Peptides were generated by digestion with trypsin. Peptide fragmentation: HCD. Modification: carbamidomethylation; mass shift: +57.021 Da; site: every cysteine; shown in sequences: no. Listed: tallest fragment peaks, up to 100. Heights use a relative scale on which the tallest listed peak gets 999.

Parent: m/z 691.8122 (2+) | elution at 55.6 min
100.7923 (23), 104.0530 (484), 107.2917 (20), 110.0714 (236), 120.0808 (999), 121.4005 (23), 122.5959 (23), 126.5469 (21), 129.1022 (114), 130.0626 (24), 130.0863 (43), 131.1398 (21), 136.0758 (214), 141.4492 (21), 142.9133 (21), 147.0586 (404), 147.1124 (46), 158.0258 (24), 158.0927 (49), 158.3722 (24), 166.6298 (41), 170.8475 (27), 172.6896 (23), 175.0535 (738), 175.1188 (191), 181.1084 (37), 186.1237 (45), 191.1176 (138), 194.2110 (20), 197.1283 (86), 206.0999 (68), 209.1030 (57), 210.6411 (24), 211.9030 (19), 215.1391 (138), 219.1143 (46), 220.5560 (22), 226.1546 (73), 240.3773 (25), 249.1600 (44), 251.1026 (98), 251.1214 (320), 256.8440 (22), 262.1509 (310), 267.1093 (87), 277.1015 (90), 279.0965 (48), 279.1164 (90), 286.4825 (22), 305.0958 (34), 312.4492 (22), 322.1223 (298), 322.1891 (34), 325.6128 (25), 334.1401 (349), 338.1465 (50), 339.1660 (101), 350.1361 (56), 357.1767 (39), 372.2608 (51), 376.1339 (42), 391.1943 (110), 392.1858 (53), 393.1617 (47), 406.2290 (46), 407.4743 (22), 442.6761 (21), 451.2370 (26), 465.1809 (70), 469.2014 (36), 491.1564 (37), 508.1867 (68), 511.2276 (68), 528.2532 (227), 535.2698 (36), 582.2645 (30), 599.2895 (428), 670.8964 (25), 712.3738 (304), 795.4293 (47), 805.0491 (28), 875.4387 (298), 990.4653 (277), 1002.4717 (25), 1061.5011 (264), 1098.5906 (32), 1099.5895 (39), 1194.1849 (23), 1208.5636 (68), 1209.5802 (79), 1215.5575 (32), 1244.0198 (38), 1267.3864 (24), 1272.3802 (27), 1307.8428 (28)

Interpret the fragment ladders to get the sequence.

With a charge of 2+, the precursor at m/z 691.8122 amounts to 1381.610 Da as a neutral molecule.

y-ion series, C-terminus onward, starting at 19.018 (water plus a proton):
y1 175.1188: +156.1010 = R
y2 262.1509: +87.0321 = S
y3 391.1943: +129.0434 = E
y4 528.2532: +137.0589 = H
y5 599.2895: +71.0363 = A
y6 712.3738: +113.0843 = L/I
y7 875.4387: +163.0649 = Y
y8 990.4653: +115.0266 = D
y9 1061.5011: +71.0358 = A
y10 1208.5636: +147.0625 = F
Taking the last y ion from MH+ leaves 174.05 = perhaps S + S

We read the b series from the N-terminus, starting from a proton (1.007):
b 175.0535: +174.0462 = perhaps S + S
b 322.1223: +147.0688 = F
b 393.1617: +71.0394 = A
b 508.1867: +115.0250 = D

That gives <gap 174.0462>FADYLAHESR; these steps do not settle the rest. I and L are not distinguished.

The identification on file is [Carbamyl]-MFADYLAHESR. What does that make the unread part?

174.0462 = [Carbamyl]-M (calculated 174.046)
Whole peptide: calculated 1381.608 Da, measured 1381.610.

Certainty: 99%
Marked peaks:
  104.0530 immonium M
  110.0714 immonium H
  120.0808 immonium F
  136.0758 immonium Y
  147.0586 a1
  158.0927 y1-NH3
  175.0535 b1
  175.1188 y1
  181.1084 internal AH-CO
  191.1176 internal FA-CO
  209.1030 internal AH
  219.1143 internal FA
  251.1026 internal DY-CO
  262.1509 y2
  267.1093 internal HE
  279.0965 internal DY
  322.1223 b2
  322.1891 internal LAH
  334.1401 internal FAD
  338.1465 internal AHE
  350.1361 internal ADY
  391.1943 y3
  393.1617 b3
  508.1867 b4
  511.2276 y4-NH3
  528.2532 y4
  582.2645 y5-NH3
  599.2895 y5
  712.3738 y6
  875.4387 y7
  990.4653 y8
  1061.5011 y9
  1208.5636 y10